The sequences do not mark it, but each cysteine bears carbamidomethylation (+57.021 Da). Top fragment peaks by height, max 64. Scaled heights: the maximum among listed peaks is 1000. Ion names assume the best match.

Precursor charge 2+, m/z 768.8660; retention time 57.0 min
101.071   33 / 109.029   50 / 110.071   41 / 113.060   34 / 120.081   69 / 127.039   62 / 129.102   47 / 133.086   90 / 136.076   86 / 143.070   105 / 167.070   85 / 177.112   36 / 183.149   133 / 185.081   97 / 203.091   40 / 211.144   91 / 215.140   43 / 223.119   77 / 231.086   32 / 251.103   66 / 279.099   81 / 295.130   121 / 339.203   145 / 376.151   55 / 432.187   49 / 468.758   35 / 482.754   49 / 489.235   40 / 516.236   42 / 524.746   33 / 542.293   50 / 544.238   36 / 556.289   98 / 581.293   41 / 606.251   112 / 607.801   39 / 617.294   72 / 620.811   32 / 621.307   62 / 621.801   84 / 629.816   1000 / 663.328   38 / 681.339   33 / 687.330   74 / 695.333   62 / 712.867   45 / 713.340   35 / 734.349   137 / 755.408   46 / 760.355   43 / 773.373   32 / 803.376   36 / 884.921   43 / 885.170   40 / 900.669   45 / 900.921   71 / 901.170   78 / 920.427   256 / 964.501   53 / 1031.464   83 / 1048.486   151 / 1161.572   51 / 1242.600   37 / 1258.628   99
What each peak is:
* 295.130 = y2
* 432.187 = y3
* 606.251 = y5
* 734.349 = y6
* 920.427 = y7
* 1048.486 = y8
* 524.746 = y8 2+
* 1161.572 = y9
* 581.293 = y9 2+
* 1258.628 = y10
* 629.816 = y10 2+
* 687.330 = y11 2+
* 279.099 = b2
* 376.151 = b3
* 489.235 = b4
* 617.294 = b5
* 803.376 = b6
* 1242.600 = b10
* 621.801 = b10 2+
* 695.333 = b11 2+
* 1031.464 = y8-NH3
* 516.236 = y8-NH3 2+
* 620.811 = y10-H2O 2+
* 621.307 = y10-NH3 2+
* 251.103 = a2
* 760.355 = precursor-NH3 2+
* 183.149 = PL-CO internal
* 211.144 = PL internal
* 339.203 = PLQ internal
* 101.071 = imm. Q
* 110.071 = imm. H
* 120.081 = imm. F
* 136.076 = imm. Y
Peptide: YDPLQWKSSHFE - 99%
Mods: none; Molecular formula: C72H97N17O21; Precursor error: +8.4 ppm; Matched intensity: 68%; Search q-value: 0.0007; Source protein: Secretogranin-1 (CHGB, P05060); Location: 526-537; Protein's organism: Homo sapiens; Observed mass: 1535.717 Da

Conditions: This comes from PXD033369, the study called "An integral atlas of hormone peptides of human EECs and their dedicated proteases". The sample analysed here came from Homo sapiens. A protease was not used on the sample before the peptides were measured. Mass spectrometer used: Orbitrap Exploris 480.